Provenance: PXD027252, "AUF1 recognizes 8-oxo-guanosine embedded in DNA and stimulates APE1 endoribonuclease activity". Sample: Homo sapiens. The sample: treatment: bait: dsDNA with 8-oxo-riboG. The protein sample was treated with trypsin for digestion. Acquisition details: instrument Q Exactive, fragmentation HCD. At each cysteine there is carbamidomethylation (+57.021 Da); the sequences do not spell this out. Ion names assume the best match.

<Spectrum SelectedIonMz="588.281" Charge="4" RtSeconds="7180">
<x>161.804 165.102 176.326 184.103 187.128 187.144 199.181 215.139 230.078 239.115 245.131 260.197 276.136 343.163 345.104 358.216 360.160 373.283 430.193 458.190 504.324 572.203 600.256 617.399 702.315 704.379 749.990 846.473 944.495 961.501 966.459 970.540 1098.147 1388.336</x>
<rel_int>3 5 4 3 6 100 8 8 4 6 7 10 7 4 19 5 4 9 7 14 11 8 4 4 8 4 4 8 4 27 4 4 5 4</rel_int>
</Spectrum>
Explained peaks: -
ID: no confident match